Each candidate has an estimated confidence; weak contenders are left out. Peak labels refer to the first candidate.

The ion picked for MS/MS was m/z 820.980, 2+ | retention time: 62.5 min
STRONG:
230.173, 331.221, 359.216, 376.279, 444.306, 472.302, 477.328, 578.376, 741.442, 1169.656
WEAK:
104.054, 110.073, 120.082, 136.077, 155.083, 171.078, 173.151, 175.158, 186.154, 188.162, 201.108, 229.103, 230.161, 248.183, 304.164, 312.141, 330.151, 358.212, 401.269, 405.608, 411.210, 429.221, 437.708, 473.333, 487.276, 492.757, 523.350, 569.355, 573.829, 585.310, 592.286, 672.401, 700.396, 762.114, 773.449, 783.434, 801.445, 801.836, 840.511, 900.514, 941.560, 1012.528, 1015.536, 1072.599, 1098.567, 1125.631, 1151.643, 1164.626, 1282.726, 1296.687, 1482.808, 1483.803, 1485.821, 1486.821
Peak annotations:
* 104.05 = imm M
* 136.08 = imm Y
* 201.11 = internal PM-CO
* 229.10 = internal PM
* 230.17 = tag ion
* 312.14 = internal PMT-H2O
* 330.15 = internal PMT
* 331.22 = a1+
* 359.22 = b1+
* 376.28 = y1+
* 429.22 = internal PMTV
* 444.31 = a2+
* 472.30 = b2+
* 477.33 = y2+
* 569.36 = b3+
* 578.38 = y3+
* 592.29 = internal PMTVY
* 672.40 = a4+
* 700.40 = b4+
* 741.44 = y4+
* 773.45 = a5+
* 783.43 = b5-H2O+
* 801.45 = b5+
* 840.51 = y5+
* 900.51 = b6+
* 941.56 = y6+
* 1072.60 = y7+
* 1151.64 = y8-H2O+
* 1164.63 = b8+
* 1169.66 = y8+
Rank 1: [+229.1629]-EIPMTVYTTK[+229.1629] (0.99)
Modified residues: a TMT 6/10/11-plex tag on the N-terminus and a TMT 6/10/11-plex tag on K10
Calculated mass: 1639.9261 Da
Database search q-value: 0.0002
From protein: Periostin (Postn, Q62009)
Stretches of unproven order: none

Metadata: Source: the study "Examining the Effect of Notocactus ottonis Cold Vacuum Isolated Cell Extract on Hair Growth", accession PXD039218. The sample: organism: Mus musculus; material: skin; treatment: vehicle (propylene glycol, ethanol, water); time: 1 week; fraction: 4. Digestion of the proteins employed trypsin. Instrument = Q Exactive; fragmentation = HCD.